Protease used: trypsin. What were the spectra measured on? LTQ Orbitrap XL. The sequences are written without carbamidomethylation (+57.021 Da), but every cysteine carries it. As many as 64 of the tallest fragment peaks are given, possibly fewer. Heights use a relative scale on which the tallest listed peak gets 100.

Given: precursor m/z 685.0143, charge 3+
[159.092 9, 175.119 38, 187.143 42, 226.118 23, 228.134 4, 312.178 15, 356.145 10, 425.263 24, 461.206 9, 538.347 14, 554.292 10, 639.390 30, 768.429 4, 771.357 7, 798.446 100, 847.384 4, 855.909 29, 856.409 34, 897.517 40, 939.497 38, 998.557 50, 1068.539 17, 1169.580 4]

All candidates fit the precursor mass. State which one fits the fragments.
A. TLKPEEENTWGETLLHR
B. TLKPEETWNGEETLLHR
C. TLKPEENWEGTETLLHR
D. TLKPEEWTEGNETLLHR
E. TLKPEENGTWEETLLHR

(D)
Matches among the b and y ions: 7 for A, 8 for B, 7 for C, 10 for D and 7 for E.

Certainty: confident
Peak labels: 159.092 is Imm-W, 175.119 is y1, 187.143 is a2, 312.178 is y2, 356.145 is internal PEE, 425.263 is y3, 538.347 is y4, 639.390 is y5, 768.429 is y6, 847.384 is y14-17^2, 855.909 is y14^2, 856.409 is y14^2 13C, 939.497 is y8, 1068.539 is y9, 1169.580 is y10